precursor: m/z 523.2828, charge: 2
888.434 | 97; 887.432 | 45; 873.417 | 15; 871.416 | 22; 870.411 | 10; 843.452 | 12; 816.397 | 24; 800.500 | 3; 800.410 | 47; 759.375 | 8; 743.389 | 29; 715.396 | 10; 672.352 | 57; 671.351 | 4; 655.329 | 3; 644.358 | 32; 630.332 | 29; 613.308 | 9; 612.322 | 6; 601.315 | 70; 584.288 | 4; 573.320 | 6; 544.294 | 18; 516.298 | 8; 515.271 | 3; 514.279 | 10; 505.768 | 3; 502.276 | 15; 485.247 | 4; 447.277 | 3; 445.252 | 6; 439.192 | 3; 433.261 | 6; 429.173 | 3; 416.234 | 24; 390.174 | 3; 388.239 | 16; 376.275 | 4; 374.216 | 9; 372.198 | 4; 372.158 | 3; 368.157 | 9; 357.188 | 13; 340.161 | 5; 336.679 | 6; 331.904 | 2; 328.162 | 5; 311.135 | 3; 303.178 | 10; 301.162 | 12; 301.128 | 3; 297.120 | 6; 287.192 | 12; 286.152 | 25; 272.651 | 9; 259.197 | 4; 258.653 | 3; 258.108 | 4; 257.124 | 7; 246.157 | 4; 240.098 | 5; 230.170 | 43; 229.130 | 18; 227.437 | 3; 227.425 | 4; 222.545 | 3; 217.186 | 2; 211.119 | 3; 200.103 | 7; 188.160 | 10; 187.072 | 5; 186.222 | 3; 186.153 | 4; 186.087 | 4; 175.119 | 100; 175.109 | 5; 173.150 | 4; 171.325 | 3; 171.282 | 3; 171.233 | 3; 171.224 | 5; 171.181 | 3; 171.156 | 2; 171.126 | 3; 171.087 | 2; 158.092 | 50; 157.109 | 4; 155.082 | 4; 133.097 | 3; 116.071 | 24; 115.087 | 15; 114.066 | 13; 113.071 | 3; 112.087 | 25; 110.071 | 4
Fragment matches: 175.119 (y1 +R) | 246.157 (y2 +A) | 303.178 (y3 +G) | 374.216 (y4 +A) | 445.252 (y5 +A) | 502.276 (y6 +G) | 630.332 (y7 +Q) | 759.375 (y8 +E) | 287.192 (b1 +(+229.16)-G) | 416.234 (b2 +E) | 544.294 (b3 +Q) | 601.315 (b4 +G) | 672.352 (b5 +A) | 743.389 (b6 +A) | 800.410 (b7 +G) | 157.109 (y1-H2O) | 158.092 (y1-NH3) | 229.130 (y2-NH3) | 286.152 (y3-NH3) | 357.188 (y4-NH3) | 485.247 (y6-NH3) | 613.308 (y7-NH3) | 584.288 (b4-NH3) | 655.329 (b5-NH3) | 259.197 (a1) | 388.239 (a2) | 516.298 (a3) | 573.320 (a4) | 644.358 (a5) | 715.396 (a6) | 514.279 (p-H2O 2+) | 186.087 (internal QG) | 200.103 (internal GAA) | 240.098 (internal EQ-H2O) | 257.124 (internal QGA) | 258.108 (internal EQ) | 328.162 (internal QGAA) | 112.087 (Imm-R-NH3) | 230.170 (intact tag)
Ranking:
1) (+229.16)-GEQGAAGAR, probability 0.99
PTMs: a TMT 6/10/11-plex tag on the N-terminus
Chemical formula: C39[13C]4H73N14[15N]O15
Explained intensity: 62%
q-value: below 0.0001
Protein's organism: Homo sapiens
Order not shown by the fragments: none

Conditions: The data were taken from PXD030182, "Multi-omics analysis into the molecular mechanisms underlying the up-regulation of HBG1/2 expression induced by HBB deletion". Sample source (organism): Homo sapiens. Conditions of this sample: strain: HUDEP2; material: cells; mixed conditions: wild type and HBB knockout. Protease for the digest: trypsin. Setup: LTQ Orbitrap, HCD.